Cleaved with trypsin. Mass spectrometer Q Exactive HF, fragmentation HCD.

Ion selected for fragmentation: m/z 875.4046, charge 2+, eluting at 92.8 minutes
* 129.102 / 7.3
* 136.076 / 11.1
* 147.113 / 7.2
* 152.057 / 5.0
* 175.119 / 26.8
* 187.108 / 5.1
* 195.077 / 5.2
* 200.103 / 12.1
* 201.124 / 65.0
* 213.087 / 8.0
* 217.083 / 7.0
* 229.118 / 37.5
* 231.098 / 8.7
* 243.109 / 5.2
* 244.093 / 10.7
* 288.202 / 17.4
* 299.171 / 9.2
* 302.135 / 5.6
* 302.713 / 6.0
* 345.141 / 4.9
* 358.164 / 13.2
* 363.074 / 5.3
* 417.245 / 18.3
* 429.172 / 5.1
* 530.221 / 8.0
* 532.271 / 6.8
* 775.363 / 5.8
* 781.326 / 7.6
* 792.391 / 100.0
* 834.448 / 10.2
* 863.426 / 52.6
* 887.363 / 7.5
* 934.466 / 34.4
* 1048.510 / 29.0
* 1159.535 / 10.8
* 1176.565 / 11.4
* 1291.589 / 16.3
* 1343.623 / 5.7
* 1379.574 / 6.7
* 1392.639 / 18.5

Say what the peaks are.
{"175.119": "y1", "288.202": "y2", "417.245": "y3", "532.271": "y4", "792.391": "y6", "863.426": "y7", "934.466": "y8", "1048.510": "y9", "1176.565": "y10", "1291.589": "y11", "1392.639": "y12", "229.118": "b2", "358.164": "b3", "887.363": "b8", "775.363": "y6-NH3", "1159.535": "y10-NH3", "201.124": "a2", "213.087": "int(ET-H2O)", "217.083": "int(TD)", "231.098": "int(ET)", "243.109": "int(QN)", "244.093": "int(DQ)", "345.141": "int(TDQ)", "429.172": "int(DQNA)", "136.076": "Imm-Y"}

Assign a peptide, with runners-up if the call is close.
DLETDQNAAPYDELR (99%)

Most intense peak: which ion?
m/z 792.391, ion y6, the last 6 residues (PYDELR), charge 1+.

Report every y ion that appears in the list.
y1, y2, y3, y4, y6, y7, y8, y9, y10, y11 and y12.

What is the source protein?
Cadherin-related hmr-1 (hmr-1, Q967F4, Caenorhabditis elegans), residues 2885 to 2899.

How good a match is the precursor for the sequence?
Theoretical m/z = 875.3999, thus error = +5.3 ppm.